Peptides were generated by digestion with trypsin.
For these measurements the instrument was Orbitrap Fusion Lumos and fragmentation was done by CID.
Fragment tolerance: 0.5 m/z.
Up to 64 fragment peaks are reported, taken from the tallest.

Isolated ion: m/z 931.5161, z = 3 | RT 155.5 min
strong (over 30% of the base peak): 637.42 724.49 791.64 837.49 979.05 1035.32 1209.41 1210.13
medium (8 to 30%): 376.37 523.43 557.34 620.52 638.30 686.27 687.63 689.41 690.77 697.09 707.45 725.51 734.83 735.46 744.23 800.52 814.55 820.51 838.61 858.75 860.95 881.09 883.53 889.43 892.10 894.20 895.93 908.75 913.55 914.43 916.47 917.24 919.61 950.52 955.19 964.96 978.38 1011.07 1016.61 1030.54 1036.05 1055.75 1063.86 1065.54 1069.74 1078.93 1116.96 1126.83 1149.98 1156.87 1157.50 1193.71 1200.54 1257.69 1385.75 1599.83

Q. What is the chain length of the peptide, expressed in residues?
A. A total of 20 residues.

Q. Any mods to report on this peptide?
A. Yes. Modification(s): a TMT 6/10/11-plex tag on the N-terminus and a TMT 6/10/11-plex tag on K20.

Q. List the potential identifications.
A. [+229.1629]-DVIEQLQTTQTIQDILSNFK[+229.1629] [0.99]

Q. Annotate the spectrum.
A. y(1) (376.37); y(2) (523.43); b(3) (557.34); y(3) (637.42); y(3) M+1 (638.30); y(4)-NH3 (707.45); y(4) (724.49); y(4) M+1 (725.51); b(11)++ (744.23); b(12)-H2O++ (791.64); b(12)++ (800.52); b(5) (814.55); y(5)-NH3 (820.51); y(5) (837.49); y(5) M+1 (838.61); y(6) (950.52); b(16)++ (1035.32); b(7) (1055.75); y(7) (1065.54); b(17)-H2O++ (1069.74); b(17)++ (1078.93); b(18)-H2O++ (1126.83); y(8) (1193.71); b(19)++ (1209.41); b(9) (1257.69); b(10) (1385.75); b(12) (1599.83)

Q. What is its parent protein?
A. TAF5-like RNA polymerase II p300/CBP-associated factor-associated factor 65 kDa subunit 5L (TAF5L, O75529), residues 135 to 154.

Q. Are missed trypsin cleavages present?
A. No site was missed.

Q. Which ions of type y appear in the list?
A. y1, y2, y3, y4, y5, y6, y7 and y8.

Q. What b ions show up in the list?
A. b3, b5, b7, b9, b10, b11, b12, b16, b17 and b19.